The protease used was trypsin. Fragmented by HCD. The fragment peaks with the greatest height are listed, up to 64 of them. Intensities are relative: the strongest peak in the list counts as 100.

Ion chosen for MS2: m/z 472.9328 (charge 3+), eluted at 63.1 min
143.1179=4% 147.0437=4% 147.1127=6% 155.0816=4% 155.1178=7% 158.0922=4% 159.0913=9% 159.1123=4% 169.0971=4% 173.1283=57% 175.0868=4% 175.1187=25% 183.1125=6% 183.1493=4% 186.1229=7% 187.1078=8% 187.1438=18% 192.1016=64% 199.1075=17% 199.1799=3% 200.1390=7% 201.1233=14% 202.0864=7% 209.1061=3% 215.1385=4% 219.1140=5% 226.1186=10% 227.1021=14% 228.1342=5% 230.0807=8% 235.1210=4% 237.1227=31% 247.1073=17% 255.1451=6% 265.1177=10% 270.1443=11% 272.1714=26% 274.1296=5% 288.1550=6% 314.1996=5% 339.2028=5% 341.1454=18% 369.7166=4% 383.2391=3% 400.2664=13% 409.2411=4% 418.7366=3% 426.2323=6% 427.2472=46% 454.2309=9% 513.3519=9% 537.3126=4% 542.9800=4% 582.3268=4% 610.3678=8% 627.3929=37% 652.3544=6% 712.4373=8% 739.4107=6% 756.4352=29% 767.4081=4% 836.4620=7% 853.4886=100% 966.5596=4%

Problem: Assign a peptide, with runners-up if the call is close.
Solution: YTVSIPENLKPR, 99%

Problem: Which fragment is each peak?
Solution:
| m/z | ion |
|---|---|
| 175.1187 | y(1) |
| 272.1714 | y(2) |
| 400.2664 | y(3) |
| 513.3519 | y(4) |
| 627.3929 | y(5) |
| 314.1996 | y(5)²⁺ |
| 756.4352 | y(6) |
| 853.4886 | y(7) |
| 427.2472 | y(7)²⁺ |
| 265.1177 | b(2) |
| 158.0922 | y(1)-NH3 |
| 255.1451 | y(2)-NH3 |
| 383.2391 | y(3)-NH3 |
| 610.3678 | y(5)-NH3 |
| 739.4107 | y(6)-NH3 |
| 369.7166 | y(6)-H2O²⁺ |
| 836.4620 | y(7)-NH3 |
| 418.7366 | y(7)-NH3²⁺ |
| 247.1073 | b(2)-H2O |
| 237.1227 | a(2) |
| 159.1123 | int VS-CO |
| 169.0971 | int VS-H2O |
| 173.1283 | int TV-CO |
| 183.1125 | int TV-H2O |
| 187.1078 | int VS |
| 199.1075 | int PE-CO |
| 200.1390 | int NL-CO |
| 201.1233 | int TV |
| 227.1021 | int PE |
| 228.1342 | int NL |
| 270.1443 | int TVS-H2O |
| 288.1550 | int TVS |
| 341.1454 | int PEN |
| 454.2309 | int IPEN |
| 582.3268 | int PENLK |

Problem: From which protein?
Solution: Cytoplasmic aconitate hydratase (ACO1, A0A9L0STE1), residues 952 to 963.

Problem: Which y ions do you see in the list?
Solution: y1, y2, y3, y4, y5, y6 and y7.

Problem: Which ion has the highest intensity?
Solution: m/z 853.4886 represents y(7), namely the last 7 residues (PENLKPR), charge 1+.